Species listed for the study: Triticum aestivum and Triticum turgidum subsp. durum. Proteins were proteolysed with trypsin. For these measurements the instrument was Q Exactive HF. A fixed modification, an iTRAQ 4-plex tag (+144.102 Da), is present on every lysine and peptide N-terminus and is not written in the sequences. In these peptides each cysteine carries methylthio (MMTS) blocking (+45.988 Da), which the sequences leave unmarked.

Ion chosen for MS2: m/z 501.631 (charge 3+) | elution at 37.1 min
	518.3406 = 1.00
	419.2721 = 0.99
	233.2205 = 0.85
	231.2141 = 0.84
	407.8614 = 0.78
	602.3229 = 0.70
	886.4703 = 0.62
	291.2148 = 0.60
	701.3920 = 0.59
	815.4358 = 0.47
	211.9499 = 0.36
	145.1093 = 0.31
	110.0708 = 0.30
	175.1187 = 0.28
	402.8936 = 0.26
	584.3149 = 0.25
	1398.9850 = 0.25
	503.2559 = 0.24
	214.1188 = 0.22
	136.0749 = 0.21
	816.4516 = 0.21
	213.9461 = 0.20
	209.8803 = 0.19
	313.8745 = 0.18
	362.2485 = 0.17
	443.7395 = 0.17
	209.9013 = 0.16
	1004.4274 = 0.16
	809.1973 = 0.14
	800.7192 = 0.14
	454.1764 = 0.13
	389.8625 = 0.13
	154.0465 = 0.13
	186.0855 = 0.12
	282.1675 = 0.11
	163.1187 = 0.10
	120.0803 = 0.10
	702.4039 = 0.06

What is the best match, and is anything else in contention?
AGETVVNAVVGAK [99%]

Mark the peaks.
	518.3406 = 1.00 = y4
	419.2721 = 0.99 = y3
	233.2205 = 0.85 = ?
	231.2141 = 0.84 = ?
	407.8614 = 0.78 = ?
	602.3229 = 0.70 = b5
	886.4703 = 0.62 = b8
	291.2148 = 0.60 = y1
	701.3920 = 0.59 = b6
	815.4358 = 0.47 = b7
	211.9499 = 0.36 = ?
	145.1093 = 0.31 = intact tag
	110.0708 = 0.30 = ?
	175.1187 = 0.28 = ?
	402.8936 = 0.26 = ?
	584.3149 = 0.25 = b5-H2O
	1398.9850 = 0.25 = ?
	503.2559 = 0.24 = b4
	214.1188 = 0.22 = int(VN)
	136.0749 = 0.21 = ?
	816.4516 = 0.21 = ?
	213.9461 = 0.20 = ?
	209.8803 = 0.19 = ?
	313.8745 = 0.18 = ?
	362.2485 = 0.17 = y2
	443.7395 = 0.17 = ?
	209.9013 = 0.16 = ?
	1004.4274 = 0.16 = ?
	809.1973 = 0.14 = ?
	800.7192 = 0.14 = ?
	454.1764 = 0.13 = ?
	389.8625 = 0.13 = ?
	154.0465 = 0.13 = ?
	186.0855 = 0.12 = int(NA)
	282.1675 = 0.11 = ?
	163.1187 = 0.10 = ?
	120.0803 = 0.10 = ?
	702.4039 = 0.06 = ?

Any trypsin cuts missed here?
No.

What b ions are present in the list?
b4, b5, b6, b7 and b8.